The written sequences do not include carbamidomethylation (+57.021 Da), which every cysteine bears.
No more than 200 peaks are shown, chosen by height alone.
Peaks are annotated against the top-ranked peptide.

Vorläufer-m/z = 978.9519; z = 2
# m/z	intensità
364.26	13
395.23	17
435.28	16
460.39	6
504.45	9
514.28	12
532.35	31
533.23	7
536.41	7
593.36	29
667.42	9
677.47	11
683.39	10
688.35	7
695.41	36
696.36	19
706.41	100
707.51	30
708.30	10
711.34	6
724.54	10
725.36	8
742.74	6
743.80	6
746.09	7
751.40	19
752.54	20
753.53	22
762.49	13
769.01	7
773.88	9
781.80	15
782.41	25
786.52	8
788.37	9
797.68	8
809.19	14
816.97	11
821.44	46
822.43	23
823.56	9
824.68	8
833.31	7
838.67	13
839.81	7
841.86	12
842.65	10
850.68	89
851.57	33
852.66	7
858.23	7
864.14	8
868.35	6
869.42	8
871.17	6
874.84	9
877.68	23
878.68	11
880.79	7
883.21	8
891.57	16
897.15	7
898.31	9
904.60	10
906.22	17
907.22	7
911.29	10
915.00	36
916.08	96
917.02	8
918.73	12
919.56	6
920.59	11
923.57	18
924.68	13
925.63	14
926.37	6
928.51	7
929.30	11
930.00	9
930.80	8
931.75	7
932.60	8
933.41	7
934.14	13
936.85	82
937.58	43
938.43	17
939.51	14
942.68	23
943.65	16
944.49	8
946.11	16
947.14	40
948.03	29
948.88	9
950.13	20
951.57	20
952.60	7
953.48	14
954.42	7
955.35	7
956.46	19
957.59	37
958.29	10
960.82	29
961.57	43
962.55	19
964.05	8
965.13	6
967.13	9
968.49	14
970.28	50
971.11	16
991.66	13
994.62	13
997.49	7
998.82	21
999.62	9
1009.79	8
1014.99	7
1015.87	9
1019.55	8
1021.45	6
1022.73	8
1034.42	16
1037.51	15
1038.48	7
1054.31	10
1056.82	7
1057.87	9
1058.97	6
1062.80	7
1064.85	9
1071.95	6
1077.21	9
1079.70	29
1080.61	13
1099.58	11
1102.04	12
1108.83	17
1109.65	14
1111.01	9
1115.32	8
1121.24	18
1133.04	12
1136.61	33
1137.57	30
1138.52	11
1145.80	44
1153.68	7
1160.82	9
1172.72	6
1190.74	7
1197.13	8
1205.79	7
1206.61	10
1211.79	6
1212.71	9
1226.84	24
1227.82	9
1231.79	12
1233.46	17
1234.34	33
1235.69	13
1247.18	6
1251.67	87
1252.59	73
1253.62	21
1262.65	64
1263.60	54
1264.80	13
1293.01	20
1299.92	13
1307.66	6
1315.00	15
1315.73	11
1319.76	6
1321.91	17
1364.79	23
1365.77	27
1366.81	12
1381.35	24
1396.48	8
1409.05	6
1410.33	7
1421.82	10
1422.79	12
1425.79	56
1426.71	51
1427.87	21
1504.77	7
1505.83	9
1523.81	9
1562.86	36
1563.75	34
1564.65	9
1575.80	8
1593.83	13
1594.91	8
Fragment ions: 364.26 = y3 +CGK, 435.28 = y4 +A, 536.41 = y5 +T, 593.36 = y6 +G, 706.41 = y7 +L, 821.44 = y8 +D, 920.59 = y9 +V, 1262.65 = y13, 1425.79 = y14 +Y, 1562.86 = y15 +H, 850.68 = y16^2 +H, 928.51 = y18^2 +GV, 395.23 = b4, 532.35 = b5 +H, 695.41 = b6 +Y, 752.54 = b7 +G, 923.57 = b9 +GN, 1037.51 = b10 +N, 1136.61 = b11 +V, 1251.67 = b12 +D, 1364.79 = b13 +L, 1421.82 = b14 +G, 1593.83 = b16 +TA, 688.35 = y7-H2O, 514.28 = b5-H2O, 677.47 = b6-H2O, 1019.55 = b10-H2O, 1504.77 = b15-H2O, 1575.80 = b16-H2O, 667.42 = a6, 970.28 = precursor-H2O^2, 533.23 = b5 13C, 696.36 = b6 13C, 707.51 = y7 13C, 822.43 = y8 13C, 924.68 = b9 13C, 1038.48 = b10 13C, 1252.59 = b12 13C, 1263.60 = y13 13C, 1426.71 = y14 13C, 1563.75 = y15 13C, 1594.91 = b16 13C
Call: TGVHHYGGNNVDLGTACGK
P(correct): 0.99
Other contenders: none
Formula: C81H125N27O28S
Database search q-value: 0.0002
Protein match: Ribosomal protein eL8/eL30/eS12/Gadd45 domain-containing protein (CHLRE_10g420750v5, A8ICT1)
Species: Chlamydomonas reinhardtii

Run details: The sample under study is from Chlamydomonas reinhardtii. Conditions of this sample: run type: fraction series; strain: UTEX 2337 (cell wall-less); material: whole cells; extract: nuclear extract (CelLytic PN kit); method: size exclusion fractionation (BioSep-SEC-s4000), Orbitrap Fusion; fraction: 27. The proteins had been digested by trypsin. Fragments were measured at unit resolution, so match them within 0.5 m/z.